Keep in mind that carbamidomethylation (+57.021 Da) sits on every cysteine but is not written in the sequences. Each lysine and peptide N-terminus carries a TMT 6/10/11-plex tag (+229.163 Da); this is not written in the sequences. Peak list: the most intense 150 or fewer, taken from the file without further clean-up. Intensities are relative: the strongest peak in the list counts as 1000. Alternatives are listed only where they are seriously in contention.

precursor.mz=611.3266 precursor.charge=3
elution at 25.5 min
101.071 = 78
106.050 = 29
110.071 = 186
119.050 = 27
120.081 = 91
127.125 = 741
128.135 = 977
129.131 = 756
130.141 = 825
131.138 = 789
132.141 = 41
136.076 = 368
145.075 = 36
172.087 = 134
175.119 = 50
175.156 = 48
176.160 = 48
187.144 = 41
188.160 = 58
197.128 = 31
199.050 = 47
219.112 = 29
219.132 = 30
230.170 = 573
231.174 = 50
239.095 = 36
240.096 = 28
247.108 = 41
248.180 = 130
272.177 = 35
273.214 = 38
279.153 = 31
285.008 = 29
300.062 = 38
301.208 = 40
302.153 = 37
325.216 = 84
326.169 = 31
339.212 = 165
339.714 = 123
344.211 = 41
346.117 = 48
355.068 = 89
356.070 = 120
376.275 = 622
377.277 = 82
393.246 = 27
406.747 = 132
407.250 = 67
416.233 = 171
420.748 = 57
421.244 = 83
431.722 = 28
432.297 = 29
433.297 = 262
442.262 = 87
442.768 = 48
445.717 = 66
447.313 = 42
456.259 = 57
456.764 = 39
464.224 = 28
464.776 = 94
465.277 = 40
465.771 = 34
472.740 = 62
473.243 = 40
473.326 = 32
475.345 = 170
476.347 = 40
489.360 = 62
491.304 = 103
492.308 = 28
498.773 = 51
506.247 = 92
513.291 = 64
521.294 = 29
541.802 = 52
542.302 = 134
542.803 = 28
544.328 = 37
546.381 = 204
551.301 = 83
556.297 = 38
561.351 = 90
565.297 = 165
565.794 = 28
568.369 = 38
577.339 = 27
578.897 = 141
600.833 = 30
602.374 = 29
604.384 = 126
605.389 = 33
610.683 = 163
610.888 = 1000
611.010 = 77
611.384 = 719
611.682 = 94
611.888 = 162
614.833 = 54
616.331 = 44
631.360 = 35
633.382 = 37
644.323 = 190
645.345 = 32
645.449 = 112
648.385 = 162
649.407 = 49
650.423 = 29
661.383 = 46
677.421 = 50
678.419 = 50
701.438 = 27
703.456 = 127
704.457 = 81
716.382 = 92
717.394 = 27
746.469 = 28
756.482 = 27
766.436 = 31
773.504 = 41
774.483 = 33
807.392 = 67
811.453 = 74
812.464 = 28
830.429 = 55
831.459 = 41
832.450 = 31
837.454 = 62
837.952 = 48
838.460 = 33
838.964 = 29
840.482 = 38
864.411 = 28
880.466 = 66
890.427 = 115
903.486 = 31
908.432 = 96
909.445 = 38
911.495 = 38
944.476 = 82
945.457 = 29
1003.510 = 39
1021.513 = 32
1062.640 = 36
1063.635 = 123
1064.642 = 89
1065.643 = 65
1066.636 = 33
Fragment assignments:
y1+ +K: 376.275
y2+ +G: 433.297
y3+ +Q: 561.351
y4+ +S: 648.385
y5+ +Y: 811.453
b1+ +A: 301.208
b2+ +D: 416.233
b3+ +P: 513.291
b4+ +M: 644.323
b5+ +Y: 807.392
b6+ +T: 908.432
b7+ +L: 1021.513
y3-NH3+: 544.328
y4-NH3+: 631.360
b6-H2O+: 890.427
b7-H2O+: 1003.510
a1+: 273.214
a4+: 616.331
imm Q: 101.071
imm Y: 136.076
whole tag: 230.170
reporter: 127.125
reporter: 128.135
reporter: 129.131
reporter: 130.141
reporter: 131.138
reporter isotope: 132.141
whole tag isotope: 231.174
y1+ isotope: 377.277
Assignment: ADPMYTLYSQGK (0.99)
Formula: C77[13C]8H132N16[15N]2O24S; Taxon: Gallus gallus; Neutral mass: 1830.958 Da

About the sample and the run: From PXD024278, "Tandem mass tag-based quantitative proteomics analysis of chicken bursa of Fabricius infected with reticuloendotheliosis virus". The sample analysed here came from Gallus gallus. Sample details: strain: specific-pathogen-free chicken; material: bursa of Fabricius; fraction: 5. Digest: trypsin. Spectra were acquired by HCD fragmentation; the instrument was Q Exactive Plus.